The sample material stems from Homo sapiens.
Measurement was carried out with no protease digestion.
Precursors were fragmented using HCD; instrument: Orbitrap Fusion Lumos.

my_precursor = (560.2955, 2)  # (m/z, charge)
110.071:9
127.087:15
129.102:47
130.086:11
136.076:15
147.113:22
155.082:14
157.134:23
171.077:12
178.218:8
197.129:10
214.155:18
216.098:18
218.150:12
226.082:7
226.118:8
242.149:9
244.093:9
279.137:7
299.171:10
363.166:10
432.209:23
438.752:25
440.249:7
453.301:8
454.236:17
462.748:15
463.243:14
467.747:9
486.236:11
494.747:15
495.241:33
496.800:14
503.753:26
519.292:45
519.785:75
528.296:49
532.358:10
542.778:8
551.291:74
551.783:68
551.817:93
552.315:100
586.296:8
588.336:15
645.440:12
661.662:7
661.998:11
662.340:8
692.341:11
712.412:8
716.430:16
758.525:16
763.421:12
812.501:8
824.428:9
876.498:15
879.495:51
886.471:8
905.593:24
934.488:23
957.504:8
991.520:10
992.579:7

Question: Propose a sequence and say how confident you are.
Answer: QDLARKEM[+15.9949]L
Match confidence: 99%
Alternatives: none found

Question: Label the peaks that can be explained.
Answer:
ion	m/z
a2	216.098
b2-H2O	226.082
b2	244.093
y2	279.137
y7(2+)	438.752
b8-NH3(2+)	486.236
b8(2+)	494.747
precursor-CH4SO(2+)	528.296
precursor-H2O(2+)	551.291
precursor-NH3(2+)	551.783
b6	712.412
y7-CH4SO	812.501
b7-NH3	824.428
y7	876.498
y8	991.520
Probable second peptide in the scan: QLYKEQLAK, charge 2, m/z 560.82; its peaks: y1 147.113, y2 218.150, b2 242.149, y5 588.336, y6 716.430, y7 879.495, y8 992.579